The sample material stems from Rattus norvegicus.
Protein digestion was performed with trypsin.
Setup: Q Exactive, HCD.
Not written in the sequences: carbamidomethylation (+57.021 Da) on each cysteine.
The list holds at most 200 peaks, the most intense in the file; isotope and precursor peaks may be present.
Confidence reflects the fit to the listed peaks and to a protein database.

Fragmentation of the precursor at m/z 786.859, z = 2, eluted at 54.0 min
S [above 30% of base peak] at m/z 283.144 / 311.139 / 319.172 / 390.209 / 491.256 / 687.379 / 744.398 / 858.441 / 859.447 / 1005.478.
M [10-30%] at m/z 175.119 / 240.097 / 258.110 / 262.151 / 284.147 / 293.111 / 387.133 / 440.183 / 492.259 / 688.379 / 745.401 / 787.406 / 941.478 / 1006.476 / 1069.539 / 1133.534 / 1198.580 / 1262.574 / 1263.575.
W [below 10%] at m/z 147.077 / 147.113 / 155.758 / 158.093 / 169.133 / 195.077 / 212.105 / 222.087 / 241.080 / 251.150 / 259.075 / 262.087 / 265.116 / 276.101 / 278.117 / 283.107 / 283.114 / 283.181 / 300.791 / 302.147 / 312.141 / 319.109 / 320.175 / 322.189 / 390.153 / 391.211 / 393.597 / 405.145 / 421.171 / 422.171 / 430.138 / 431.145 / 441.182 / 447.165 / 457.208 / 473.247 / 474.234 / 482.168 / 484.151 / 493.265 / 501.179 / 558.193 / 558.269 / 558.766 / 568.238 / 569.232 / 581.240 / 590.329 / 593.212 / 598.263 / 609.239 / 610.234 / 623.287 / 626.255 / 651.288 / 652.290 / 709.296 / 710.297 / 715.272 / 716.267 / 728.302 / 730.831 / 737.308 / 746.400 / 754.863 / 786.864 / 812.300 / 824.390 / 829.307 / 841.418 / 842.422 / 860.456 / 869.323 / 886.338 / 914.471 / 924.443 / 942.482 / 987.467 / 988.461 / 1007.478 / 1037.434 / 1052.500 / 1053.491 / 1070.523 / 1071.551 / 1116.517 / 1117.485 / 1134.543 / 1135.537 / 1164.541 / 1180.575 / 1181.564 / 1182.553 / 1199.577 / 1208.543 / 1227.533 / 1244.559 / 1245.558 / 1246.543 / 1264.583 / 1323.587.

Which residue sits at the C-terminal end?
R (arginine).

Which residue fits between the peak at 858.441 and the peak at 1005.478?
That is a gap of 147.037, so it matches methionine (M) with oxidation (residue mass 147.035).

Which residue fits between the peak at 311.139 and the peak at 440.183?
The distance between the peaks is 129.044, which fits the residue mass of glutamate (E), 129.043.

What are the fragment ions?
y1 +R	175.119
y2 +S	262.151
y3 +G	319.172
y4 +A	390.209
y5 +T	491.256
y6 +V	590.329
y7 +P	687.379
y8 +G	744.398
y9 +N	858.441
y10 +M[+15.9949]	1005.478
y11 +Q	1133.534
y12 +E	1262.574
b2 +FY	311.139
b3 +E	440.183
b4 +Q	568.238
b5 +M[+15.9949]	715.272
b7 +NG	886.338
y1-NH3	158.093
y3-NH3	302.147
y5-H2O	473.247
y5-NH3	474.234
y9-NH3	841.418
y10-CH4SO	941.478
y10-H2O	987.467
y11-CH4SO	1069.539
y11-NH3	1116.517
y11-H2O(2+)	558.269
y12-CH4SO	1198.580
y12-H2O	1244.559
y12-NH3	1245.558
a2	283.144
prec-CH4SO(2+)	754.863
internal EQ-H2O	240.097
internal EQ	258.110
internal M[+15.9949]N	262.087
internal YE-CO	265.116
internal QM[+15.9949]	276.101
internal YE	293.111
internal M[+15.9949]NG	319.109
internal EQM[+15.9949]-H2O	387.133
internal EQM[+15.9949]	405.145
internal YEQ	421.171
internal QM[+15.9949]NG	447.165
a2 isotope	284.147
b2 isotope	312.141
y3 isotope	320.175
y4 isotope	391.211
internal YEQ isotope	422.171
b3 isotope	441.182
y5 isotope	492.259
y5 2nd isotope	493.265
y11-H2O(2+) isotope	558.766
y7 isotope	688.379
y8 isotope	745.401
y8 2nd isotope	746.400
y9-NH3 isotope	842.422
y9 isotope	859.447
y9 2nd isotope	860.456
y10-CH4SO isotope	942.482
y10 isotope	1006.476
y10 2nd isotope	1007.478
y11 isotope	1134.543
y11 2nd isotope	1135.537
y12-CH4SO isotope	1199.577
y12 isotope	1263.575
y12 2nd isotope	1264.583

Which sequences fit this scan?
FYEQM[+15.9949]NGPVTAGSR
ID confidence: 0.99
Other candidates: none found

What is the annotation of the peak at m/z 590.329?
Peak m/z 590.329 -> y6: the last 6 residues (VTAGSR), charge 1+.